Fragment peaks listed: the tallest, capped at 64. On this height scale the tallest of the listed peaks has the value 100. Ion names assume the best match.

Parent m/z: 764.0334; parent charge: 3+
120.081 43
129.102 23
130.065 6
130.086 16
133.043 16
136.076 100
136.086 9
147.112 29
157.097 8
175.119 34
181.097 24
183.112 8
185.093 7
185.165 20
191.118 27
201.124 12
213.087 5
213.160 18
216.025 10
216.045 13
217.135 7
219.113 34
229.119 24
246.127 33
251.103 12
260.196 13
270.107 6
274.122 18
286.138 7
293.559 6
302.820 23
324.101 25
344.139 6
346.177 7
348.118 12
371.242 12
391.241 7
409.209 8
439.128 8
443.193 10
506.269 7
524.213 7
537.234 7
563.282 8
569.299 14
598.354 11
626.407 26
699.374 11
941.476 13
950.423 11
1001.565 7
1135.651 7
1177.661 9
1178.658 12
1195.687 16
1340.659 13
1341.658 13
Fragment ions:
* 129.102 = y1-H2O
* 130.086 = y1-NH3
* 133.043 = Imm-C(cam)
* 136.076 = Imm-Y
* 147.112 = y1
* 201.124 = a2
* 229.119 = b2
* 260.196 = y2
* 286.138 = VGE internal
* 391.241 = y3
* 439.128 = DYC(+57.02) internal
* 506.269 = y4
* 563.282 = y5
* 941.476 = y8
* 950.423 = b8
* 1340.659 = y12
* 1341.658 = y12 isotope
Matches:
1. LDYC(+57.02)LVGEPSSQHQLGDMIK, 90%
Mods: carbamidomethylation on C4
Molecular formula: C98H156N26O33S2
Protein match: Succinyl-diaminopimelate desuccinylase (dapE, B4EY70)
Organism: Proteus mirabilis
Precursor neutral mass: 2289.078 Da

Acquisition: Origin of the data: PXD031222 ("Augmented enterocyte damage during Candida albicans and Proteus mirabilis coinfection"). The study's record names Candida albicans and Proteus mirabilis HI4320. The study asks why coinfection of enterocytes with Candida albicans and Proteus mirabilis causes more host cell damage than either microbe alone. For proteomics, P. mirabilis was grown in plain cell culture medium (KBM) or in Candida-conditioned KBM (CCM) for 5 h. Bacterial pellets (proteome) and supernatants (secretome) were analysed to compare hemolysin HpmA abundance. Sample details: strain: HI4320; medium: KBM cell culture medium; treatment: none (unconditioned medium); time: 5 h. Protease for the digest: trypsin. MS instrument: Q Exactive HF.